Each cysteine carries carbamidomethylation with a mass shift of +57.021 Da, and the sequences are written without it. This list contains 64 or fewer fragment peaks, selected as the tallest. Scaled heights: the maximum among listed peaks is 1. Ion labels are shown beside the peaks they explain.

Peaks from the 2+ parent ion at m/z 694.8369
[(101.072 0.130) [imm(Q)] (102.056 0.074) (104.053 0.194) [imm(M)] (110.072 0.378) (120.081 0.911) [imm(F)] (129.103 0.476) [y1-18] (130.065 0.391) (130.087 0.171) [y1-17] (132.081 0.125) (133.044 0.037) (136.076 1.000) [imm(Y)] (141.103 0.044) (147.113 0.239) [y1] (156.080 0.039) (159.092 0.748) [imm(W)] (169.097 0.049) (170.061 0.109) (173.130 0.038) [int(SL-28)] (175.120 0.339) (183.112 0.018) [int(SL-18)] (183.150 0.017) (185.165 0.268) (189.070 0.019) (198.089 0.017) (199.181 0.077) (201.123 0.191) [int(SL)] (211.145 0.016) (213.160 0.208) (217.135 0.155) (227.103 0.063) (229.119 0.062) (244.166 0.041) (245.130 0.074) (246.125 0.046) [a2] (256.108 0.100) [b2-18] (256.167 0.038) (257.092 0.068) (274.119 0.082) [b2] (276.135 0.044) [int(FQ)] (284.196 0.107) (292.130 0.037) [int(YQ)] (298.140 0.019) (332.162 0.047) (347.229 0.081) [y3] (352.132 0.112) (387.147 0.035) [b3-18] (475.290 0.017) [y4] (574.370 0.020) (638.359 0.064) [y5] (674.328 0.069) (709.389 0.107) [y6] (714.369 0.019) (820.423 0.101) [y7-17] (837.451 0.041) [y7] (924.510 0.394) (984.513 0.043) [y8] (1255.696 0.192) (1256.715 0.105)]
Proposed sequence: WSMFQAYQSLK (99%)
Modified residues: none
Calculated monoisotopic mass: 1387.6595 Da
Precursor error: -0.2 ppm
Bond coverage: 8 of 10
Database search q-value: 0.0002

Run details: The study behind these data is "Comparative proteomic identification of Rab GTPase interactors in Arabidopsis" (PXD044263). Taxonomy: Arabidopsis thaliana. The peptides come from proteins digested with trypsin. Recorded on Q Exactive.